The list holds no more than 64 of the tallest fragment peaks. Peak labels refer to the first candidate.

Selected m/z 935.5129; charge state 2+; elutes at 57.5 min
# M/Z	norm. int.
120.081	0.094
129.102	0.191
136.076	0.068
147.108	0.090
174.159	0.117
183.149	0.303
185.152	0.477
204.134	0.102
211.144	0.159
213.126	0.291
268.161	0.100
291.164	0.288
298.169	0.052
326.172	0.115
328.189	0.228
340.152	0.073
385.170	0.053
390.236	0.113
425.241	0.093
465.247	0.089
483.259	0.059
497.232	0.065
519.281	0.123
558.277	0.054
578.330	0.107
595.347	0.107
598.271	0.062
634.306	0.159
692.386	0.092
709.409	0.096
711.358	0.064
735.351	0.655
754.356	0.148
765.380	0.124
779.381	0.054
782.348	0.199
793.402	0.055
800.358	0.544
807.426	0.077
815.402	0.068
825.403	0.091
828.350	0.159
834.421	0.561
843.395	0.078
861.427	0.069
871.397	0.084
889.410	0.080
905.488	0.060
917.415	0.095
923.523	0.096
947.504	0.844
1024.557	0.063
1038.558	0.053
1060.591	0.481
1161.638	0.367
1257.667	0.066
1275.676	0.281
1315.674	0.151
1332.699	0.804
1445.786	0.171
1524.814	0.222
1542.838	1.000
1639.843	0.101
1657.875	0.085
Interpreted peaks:
204.134: y2 +GK
291.164: y3 +S
390.236: y4 +V
519.281: y5 +E
634.306: y6 +D
735.351: y7 +T
834.421: y8 +V
947.504: y9 +L
1060.591: y10 +I
1161.638: y11 +T
1275.676: y12 +N
1332.699: y13 +G
1445.786: y14 +L
1542.838: y15 +P
1657.875: y16 +D
328.189: b3 +LVD
425.241: b4 +P
595.347: b6 +LG
923.523: b9 +NTI
129.102: y1-H2O
465.247: y9-H2O^2+
1257.667: y12-H2O
1315.674: y13-NH3
1524.814: y15-H2O
1639.843: y16-H2O
793.402: b8-NH3
183.149: int(PL-CO)
211.144: int(PL)
326.172: int(DPL)
483.259: int(PLGNT)
Candidates, best first:
1. LVDPLGNTILVTDEVSGK (0.99)
Modifications: none
Chemical formula: C82H140N20O29
Theoretical neutral mass: 1869.0095 Da
Error: +0.9 ppm
Intensity explained: 67%
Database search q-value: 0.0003
Stretches of unproven order: L1-V2, G17-K18

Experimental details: Cleavage enzyme: trypsin.